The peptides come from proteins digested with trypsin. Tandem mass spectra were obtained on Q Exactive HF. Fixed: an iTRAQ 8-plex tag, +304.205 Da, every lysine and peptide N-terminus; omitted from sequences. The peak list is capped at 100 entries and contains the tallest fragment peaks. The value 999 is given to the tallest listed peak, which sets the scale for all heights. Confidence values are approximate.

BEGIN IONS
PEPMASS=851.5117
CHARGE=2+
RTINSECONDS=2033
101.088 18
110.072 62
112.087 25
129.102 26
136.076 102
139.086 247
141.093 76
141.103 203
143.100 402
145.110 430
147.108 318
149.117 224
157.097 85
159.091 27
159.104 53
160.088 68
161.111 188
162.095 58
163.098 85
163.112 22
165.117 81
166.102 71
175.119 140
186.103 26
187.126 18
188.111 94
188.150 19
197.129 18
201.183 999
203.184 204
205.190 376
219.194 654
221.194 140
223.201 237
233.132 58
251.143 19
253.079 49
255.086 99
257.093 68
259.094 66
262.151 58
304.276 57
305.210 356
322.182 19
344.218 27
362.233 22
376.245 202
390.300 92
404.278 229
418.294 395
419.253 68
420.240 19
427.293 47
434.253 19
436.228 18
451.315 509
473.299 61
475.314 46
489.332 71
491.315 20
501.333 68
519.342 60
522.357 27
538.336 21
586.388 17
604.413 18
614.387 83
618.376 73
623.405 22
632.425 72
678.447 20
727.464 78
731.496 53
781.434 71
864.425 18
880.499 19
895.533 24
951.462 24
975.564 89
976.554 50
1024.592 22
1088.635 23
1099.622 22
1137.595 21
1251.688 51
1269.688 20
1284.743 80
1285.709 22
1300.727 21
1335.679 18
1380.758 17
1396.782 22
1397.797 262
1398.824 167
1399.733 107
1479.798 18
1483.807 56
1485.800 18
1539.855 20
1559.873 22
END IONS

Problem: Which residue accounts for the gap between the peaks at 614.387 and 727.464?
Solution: The spacing comes out at 113.077. That corresponds to leucine or isoleucine (L/I), residue mass 113.084.

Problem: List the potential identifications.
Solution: ITIVEDLYK
Conf.: confident, 99%

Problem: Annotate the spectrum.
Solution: 136.076 = Imm-Y, 305.210 = intact tag, 390.300 = a1, 418.294 = b1, 451.315 = y1, 501.333 = b2-H2O, 519.342 = b2, 614.387 = y2, 632.425 = b3, 727.464 = y3, 731.496 = b4, 975.564 = b6, 1088.635 = b7, 1284.743 = y8

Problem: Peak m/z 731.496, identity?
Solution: It is b4 at m/z 731.496: the first 4 residues (ITIV), charge 1+.

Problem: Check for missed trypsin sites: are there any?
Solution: No, none.